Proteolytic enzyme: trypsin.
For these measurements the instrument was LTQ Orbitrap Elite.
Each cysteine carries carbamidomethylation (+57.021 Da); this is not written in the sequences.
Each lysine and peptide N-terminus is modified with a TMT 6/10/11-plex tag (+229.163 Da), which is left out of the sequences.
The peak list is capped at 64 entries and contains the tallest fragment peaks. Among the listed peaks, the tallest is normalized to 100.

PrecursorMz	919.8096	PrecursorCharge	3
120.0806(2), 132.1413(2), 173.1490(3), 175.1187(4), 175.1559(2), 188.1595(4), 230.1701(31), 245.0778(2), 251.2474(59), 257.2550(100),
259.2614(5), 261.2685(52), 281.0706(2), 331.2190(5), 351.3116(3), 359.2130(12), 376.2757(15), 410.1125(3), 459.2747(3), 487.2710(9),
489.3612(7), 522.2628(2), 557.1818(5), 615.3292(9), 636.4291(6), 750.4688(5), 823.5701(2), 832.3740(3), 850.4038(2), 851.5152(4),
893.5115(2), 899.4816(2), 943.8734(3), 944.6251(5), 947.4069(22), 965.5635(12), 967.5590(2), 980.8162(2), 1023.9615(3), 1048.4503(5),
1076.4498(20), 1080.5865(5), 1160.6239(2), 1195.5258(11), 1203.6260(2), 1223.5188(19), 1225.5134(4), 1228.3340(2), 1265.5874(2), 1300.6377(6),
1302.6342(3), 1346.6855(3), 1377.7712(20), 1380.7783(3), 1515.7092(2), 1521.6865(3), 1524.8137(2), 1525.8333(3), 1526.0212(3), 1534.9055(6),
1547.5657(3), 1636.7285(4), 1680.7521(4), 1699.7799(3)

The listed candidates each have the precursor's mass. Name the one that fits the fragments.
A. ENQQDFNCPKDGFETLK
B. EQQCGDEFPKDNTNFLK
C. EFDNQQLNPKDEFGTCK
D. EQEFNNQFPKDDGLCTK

Which one? B, EQQCGDEFPKDNTNFLK. Count the b and y ions that match: 3 for A, 15 for B, 2 for C and 3 for D.

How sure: confident
Peak identities:
120.0806: imm(F)
230.1701: whole tag
331.2190: a1
359.2130: b1
376.2757: y1
459.2747: a2
487.2710: b2
489.3612: y2
615.3292: b3
636.4291: y3
750.4688: y4
832.3740: b5
851.5152: y5
899.4816: int(PKDNTN)
947.4069: b6
965.5635: y6
1048.4503: a7
1076.4498: b7
1080.5865: y7
1195.5258: a8
1223.5188: b8
1534.9055: y9